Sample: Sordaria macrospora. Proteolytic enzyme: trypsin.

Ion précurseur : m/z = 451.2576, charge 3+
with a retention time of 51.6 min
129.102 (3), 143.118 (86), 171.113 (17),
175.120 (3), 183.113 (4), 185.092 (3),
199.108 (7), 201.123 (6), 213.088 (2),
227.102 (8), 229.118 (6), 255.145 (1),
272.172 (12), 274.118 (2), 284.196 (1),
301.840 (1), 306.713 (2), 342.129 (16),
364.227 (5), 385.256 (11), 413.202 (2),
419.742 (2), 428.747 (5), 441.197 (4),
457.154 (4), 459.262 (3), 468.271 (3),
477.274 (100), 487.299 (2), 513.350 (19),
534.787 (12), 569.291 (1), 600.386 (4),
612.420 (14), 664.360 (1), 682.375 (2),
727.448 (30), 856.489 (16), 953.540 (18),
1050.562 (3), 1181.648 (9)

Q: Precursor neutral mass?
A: Using (m/z − 1.00728) × 3, the mass is 1350.751 Da.

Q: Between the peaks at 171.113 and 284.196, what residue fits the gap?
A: The step is 113.083; leucine or isoleucine (L/I) has residue mass 113.084 and matches it.

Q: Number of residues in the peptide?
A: A total of 12 residues.

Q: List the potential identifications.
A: GILDPEDVKIPR (confidence 99%)

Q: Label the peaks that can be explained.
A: 143.118 [a2], 171.113 [b2], 175.120 [y1], 185.092 [internal DP-CO], 199.108 [internal PE-CO], 201.123 [internal LD-CO], 213.088 [internal DP], 227.102 [internal PE], 229.118 [internal LD], 255.145 [y2-NH3], 272.172 [y2], 284.196 [b3], 306.713 [y5²⁺], 342.129 [internal DPE], 364.227 [y6²⁺], 385.256 [y3], 419.742 [y7-H2O²⁺], 428.747 [y7²⁺], 441.197 [internal PEDV], 457.154 [internal DPED], 468.271 [y8-H2O²⁺], 477.274 [y8²⁺], 513.350 [y4], 534.787 [y9²⁺], 569.291 [internal PEDVK], 612.420 [y5], 682.375 [internal PEDVKI], 727.448 [y6], 856.489 [y7], 953.540 [y8], 1050.562 [y9-H2O], 1181.648 [y10]

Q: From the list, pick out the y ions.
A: y1, y2, y3, y4, y5, y6, y7, y8, y9 and y10.

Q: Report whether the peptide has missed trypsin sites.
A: 1, located after K9.

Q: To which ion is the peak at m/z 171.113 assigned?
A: What appears at m/z 171.113 is b2, namely the first 2 residues (GI), charge 1+.